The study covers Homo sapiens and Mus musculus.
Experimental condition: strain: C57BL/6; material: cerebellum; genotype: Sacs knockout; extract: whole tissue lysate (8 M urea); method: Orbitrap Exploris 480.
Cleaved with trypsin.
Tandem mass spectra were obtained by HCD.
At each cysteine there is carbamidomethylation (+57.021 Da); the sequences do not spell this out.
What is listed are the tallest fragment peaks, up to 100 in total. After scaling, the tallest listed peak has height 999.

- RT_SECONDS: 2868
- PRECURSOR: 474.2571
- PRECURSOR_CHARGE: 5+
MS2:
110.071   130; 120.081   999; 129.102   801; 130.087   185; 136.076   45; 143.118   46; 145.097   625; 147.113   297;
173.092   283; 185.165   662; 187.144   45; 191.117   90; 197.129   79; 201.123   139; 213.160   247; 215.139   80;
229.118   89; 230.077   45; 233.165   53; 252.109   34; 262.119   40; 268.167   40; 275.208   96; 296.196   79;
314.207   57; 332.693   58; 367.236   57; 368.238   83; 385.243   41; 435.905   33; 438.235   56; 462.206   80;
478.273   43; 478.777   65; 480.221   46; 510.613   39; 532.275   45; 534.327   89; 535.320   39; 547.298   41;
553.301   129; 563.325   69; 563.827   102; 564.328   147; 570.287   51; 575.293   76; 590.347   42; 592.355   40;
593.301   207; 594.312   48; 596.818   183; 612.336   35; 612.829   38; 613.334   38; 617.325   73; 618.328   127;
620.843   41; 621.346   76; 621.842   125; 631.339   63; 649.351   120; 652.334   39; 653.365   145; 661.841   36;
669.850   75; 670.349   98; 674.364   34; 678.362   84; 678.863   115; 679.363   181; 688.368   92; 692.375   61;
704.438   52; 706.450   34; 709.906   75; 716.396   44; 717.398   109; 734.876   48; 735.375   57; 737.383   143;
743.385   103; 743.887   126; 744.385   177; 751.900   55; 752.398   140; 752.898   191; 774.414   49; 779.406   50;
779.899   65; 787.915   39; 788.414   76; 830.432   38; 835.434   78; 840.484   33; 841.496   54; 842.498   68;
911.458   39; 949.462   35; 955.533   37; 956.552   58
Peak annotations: y1 +K 147.113; y2 +K 275.208; y5 +SAT 534.327; y6 +D 649.351; y12(2+) 596.818; y13(2+) +L 653.365; y13(3+) 435.905; y14(2+) +L 709.906; y15(2+) +E 774.414; b5 480.221; b6 +L 593.301; b7 +V 692.375; b9 +QE 949.462; y1-H2O 129.102; y1-NH3 130.087; y6-H2O 631.339; b5-H2O 462.206; b6-H2O 575.293; b7-H2O 674.364; imm. H 110.071
What it could be:
1) EGHVGLVQELLGRGSSVDSATKK: 99%
Calculated monoisotopic mass: 2366.2554 Da | Mass error: -2.6 ppm | Explained intensity: 26% | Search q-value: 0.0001 | Observed mass: 2366.249 Da | Residues whose order the peaks leave open: E1-G5, G12-V17, S19-T21